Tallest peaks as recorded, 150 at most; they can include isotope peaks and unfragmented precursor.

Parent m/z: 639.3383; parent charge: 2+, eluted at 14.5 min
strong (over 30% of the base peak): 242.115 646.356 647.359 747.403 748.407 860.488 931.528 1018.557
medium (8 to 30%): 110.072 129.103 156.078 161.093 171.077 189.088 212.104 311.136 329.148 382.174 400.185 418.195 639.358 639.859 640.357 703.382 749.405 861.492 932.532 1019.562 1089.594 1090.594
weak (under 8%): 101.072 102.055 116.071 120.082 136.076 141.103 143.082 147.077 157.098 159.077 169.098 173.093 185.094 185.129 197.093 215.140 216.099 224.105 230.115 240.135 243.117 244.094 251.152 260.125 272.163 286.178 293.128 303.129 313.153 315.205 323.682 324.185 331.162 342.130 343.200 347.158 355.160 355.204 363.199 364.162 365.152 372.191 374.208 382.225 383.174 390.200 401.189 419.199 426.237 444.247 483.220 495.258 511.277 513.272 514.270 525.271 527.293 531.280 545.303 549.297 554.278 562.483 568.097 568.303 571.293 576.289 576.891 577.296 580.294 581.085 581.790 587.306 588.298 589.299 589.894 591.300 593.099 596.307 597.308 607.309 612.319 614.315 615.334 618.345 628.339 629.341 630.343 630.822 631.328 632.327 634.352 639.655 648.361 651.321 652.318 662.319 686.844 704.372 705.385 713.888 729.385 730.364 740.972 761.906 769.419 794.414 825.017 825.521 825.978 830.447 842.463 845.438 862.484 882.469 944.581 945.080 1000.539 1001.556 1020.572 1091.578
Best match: STASAITPSVSRT
How sure: confident
Other possibilities: none
PTMs: none | Molecular formula: C52H92N16O21 | Calculated monoisotopic mass: 1276.6623 Da | Precursor mass error: -0.2 ppm | From protein: Keratin, type II cytoskeletal 5 (KRT5, P13647) | Species: Homo sapiens | Residues the ladder does not order: S1-T2, S9-V10, S11-T13
Marked peaks:
- 363.199: y3
- 549.297: y5
- 646.356: y6
- 323.682: y6^2
- 747.403: y7
- 374.208: y7^2
- 860.488: y8
- 931.528: y9
- 1018.557: y10
- 1089.594: y11
- 545.303: y11^2
- 189.088: b2
- 260.125: b3
- 347.158: b4
- 418.195: b5
- 531.280: b6
- 632.327: b7
- 729.385: b8
- 102.055: y1-18
- 628.339: y6-18
- 1000.539: y10-18
- 587.306: y12-17^2
- 171.077: b2-18
- 242.115: b3-18
- 329.148: b4-18
- 400.185: b5-18
- 513.272: b6-18
- 614.315: b7-18
- 571.293: b12-17^2
- 161.093: a2
- 390.200: a5
- 630.822: prec-17^2
- 157.098: internal-PS-28
- 159.077: internal-AS
- 173.093: internal-TA
- 185.094: internal-PS
- 185.129: internal-AI
- 212.104: internal-ASA-18
- 215.140: internal-IT
- 230.115: internal-ASA
- 272.163: internal-SAI
- 286.178: internal-AIT
- 331.162: internal-TASA
- 343.200: internal-ASAI
- 527.293: internal-PSVSR
- 243.117: b3-18 13C
- 324.185: y6^2 13C
- 401.189: b5-18 13C
- 419.199: b5 13C
- 514.270: b6-18 13C
- 631.328: prec-17^2 13C
- 647.359: y6 13C
- 648.361: y6 13C2
- 748.407: y7 13C
- 749.405: y7 13C2
- 861.492: y8 13C
- 862.484: y8 13C2
- 932.532: y9 13C
- 1001.556: y10-18 13C
- 1019.562: y10 13C
- 1020.572: y10 13C2
- 1090.594: y11 13C

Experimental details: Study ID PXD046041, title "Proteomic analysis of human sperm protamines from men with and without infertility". The biological material was derived from Homo sapiens. Sample conditions: material: sperm; extract: acid-extracted protamines, gel bands of protamine 1 and 2. Proteolysis was carried out with chymotrypsin. MS instrument: Orbitrap Fusion Lumos.